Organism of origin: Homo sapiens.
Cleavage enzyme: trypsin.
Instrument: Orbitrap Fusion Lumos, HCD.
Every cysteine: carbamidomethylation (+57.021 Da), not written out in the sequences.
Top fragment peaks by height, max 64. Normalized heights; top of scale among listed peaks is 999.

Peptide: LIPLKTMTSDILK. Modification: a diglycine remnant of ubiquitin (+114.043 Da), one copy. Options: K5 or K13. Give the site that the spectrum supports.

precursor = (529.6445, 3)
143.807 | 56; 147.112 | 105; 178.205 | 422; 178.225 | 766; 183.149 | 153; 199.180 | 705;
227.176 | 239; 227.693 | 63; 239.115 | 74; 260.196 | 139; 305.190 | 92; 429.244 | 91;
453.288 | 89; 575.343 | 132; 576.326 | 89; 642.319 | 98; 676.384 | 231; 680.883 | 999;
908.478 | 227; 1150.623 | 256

So it is K5: LIPLK(gg)TMTSDILK. When tested against y2 at 260.196, y6 at 676.384 and y8 at 908.478, the placement at K5 holds and the placement at K13 does not.

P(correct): 99%
Assignments: y1 (147.112), y2 (260.196), y5 (575.343), y6 (676.384), y8 (908.478), y9 (1150.623), y11^2 (680.883), b2 (227.176), a2 (199.180)